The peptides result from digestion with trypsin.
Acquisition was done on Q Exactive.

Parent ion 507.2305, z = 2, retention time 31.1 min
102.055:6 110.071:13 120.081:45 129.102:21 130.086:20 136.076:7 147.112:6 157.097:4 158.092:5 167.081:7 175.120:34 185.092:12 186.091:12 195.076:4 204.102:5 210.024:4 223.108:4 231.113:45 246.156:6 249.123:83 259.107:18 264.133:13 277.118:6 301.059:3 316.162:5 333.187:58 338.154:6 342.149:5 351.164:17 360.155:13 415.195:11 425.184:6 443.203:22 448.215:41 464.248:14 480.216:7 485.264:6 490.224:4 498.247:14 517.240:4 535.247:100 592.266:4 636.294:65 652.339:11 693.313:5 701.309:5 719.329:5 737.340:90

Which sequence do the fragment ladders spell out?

The precursor, m/z 507.2305 with charge state 2+, has neutral mass 1012.446 Da.

Reading the y ions from the C-terminus, with water plus a proton (19.018) as the start:
y1 175.120: +156.102 = R
y2 246.156: +71.036 = A
y3 333.187: +87.031 = S
y4 448.215: +115.028 = D
y5 535.247: +87.032 = S
y6 636.294: +101.047 = T
y7 737.340: +101.046 = T
Step from the final y ion to the whole peptide (MH+): 276.11 = a gap (could be E + F, in either order)

Together the steps give {276.11}TTSDSAR, with each open stretch written as its mass.

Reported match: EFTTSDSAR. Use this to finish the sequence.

EF accounts for the 276.11 gap (calc. 276.111).
Peptide mass: 1012.446 Da (calculated).

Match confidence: 0.99
Explained peaks: 102.06 = a1, 120.08 = imm(F), 158.09 = y1-17, 175.12 = y1, 246.16 = y2, 249.12 = a2, 259.11 = b2-18, 277.12 = b2, 316.16 = y3-17, 333.19 = y3, 360.16 = b3-18, 448.22 = y4, 517.24 = y5-18, 535.25 = y5, 636.29 = y6, 719.33 = y7-18, 737.34 = y7